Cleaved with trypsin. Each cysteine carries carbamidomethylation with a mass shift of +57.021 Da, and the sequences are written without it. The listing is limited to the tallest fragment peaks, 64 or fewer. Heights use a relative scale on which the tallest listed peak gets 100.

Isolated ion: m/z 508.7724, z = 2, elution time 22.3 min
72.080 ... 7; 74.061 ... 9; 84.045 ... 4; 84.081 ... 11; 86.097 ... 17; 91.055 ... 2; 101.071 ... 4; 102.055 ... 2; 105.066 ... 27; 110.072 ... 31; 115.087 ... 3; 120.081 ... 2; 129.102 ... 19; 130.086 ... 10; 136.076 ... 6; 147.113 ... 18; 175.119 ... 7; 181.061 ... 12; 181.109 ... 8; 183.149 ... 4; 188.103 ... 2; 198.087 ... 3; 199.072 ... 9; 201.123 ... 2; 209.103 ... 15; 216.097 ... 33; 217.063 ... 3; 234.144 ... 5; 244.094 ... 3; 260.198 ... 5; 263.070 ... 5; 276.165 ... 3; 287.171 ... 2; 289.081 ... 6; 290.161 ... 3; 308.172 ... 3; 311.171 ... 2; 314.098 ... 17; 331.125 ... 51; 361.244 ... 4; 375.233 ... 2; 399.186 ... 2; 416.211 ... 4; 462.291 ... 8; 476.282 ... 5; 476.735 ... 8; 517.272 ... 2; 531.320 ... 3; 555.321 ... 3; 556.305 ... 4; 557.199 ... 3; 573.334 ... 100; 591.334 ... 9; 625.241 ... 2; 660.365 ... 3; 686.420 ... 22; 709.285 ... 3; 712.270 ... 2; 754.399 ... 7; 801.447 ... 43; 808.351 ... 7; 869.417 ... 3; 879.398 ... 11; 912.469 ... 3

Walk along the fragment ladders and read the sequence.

The 2+ precursor at m/z 508.7724 corresponds to a neutral mass of 1015.530 Da.

y-ion ladder, read starting at the C-terminus, from H2O plus a proton (19.018):
y1 175.119: +156.101 = R
y2 276.165: +101.046 = T
y3 375.233: +99.068 = V
y4 476.282: +101.049 = T
y5 573.334: +97.052 = P
y6 686.420: +113.086 = L/I
y7 801.447: +115.027 = D
From the last y ion to the whole peptide (MH+): 215.09 = a gap consistent with N + T, or Q + S

b fragments, read from the N-terminus, starting with one proton (1.007):
b2 216.097: +215.090 = a gap consistent with N + T, or Q + S
b3 331.125: +115.028 = D

Together the steps give (215.090 Da)DLPTVTR, with each open stretch written as its mass. Read L as L or I.

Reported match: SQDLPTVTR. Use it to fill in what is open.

The gap of 215.090 is SQ, calculated 215.091.
Total: 1015.530 Da calculated, 1015.530 Da from the precursor.

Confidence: 0.99
Fragment matches: 72.080 = V immonium; 74.061 = T immonium; 84.045 = Q-NH3 immonium; 86.097 = L/I immonium; 101.071 = Q immonium; 175.119 = y1; 188.103 = a2; 198.087 = b2-H2O; 199.072 = b2-NH3; 201.123 = int(TV); 216.097 = b2; 244.094 = int(QD); 276.165 = y2; 287.171 = y5^2; 314.098 = b3-NH3; 331.125 = b3; 375.233 = y3; 476.282 = y4; 555.321 = y5-H2O; 556.305 = y5-NH3; 573.334 = y5; 686.420 = y6; 801.447 = y7; 912.469 = y8-NH3
Probable co-eluting peptide: M[Oxidation]DYETTLK/2 at m/z 508.73, with 147.113 = y1; 260.198 = y2; 263.070 = b2; 361.244 = y3; 462.291 = y4; 591.334 = y5; 754.399 = y6